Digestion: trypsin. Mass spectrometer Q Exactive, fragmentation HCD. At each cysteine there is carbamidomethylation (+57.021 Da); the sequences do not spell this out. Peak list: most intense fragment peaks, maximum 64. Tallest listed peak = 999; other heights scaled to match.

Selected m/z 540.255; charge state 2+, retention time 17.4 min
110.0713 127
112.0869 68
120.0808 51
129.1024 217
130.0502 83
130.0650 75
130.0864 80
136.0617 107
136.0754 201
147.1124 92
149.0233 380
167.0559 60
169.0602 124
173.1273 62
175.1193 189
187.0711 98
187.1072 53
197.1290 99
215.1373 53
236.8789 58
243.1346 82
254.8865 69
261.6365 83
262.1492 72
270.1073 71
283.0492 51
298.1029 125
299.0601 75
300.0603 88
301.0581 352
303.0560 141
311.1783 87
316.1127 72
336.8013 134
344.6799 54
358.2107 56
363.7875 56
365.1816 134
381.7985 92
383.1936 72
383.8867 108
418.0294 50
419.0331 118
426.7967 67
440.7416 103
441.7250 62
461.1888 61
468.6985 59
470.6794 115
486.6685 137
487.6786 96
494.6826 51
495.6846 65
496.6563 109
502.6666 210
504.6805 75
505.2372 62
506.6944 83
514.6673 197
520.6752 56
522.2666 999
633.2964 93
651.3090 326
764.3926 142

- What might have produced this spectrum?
  * EGEIEPYSR, probability 0.99

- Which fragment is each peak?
  - 175.1193: y1
- 262.1492: y2
- 522.2666: y4
- 261.6365: y4²⁺
- 651.3090: y5
- 764.3926: y6
- 187.0711: b2
- 316.1127: b3
- 505.2372: y4-NH3
- 633.2964: y5-H2O
- 169.0602: b2-H2O
- 298.1029: b3-H2O
- 112.0869: R-NH3 immonium
- 136.0754: Y immonium

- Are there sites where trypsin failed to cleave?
  No, none.

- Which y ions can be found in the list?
  y1, y2, y4, y5 and y6.

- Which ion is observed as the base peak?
  The peak at m/z 522.2666 belongs to y4, i.e. the last 4 residues (PYSR), charge 1+.

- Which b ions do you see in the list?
  b2 and b3.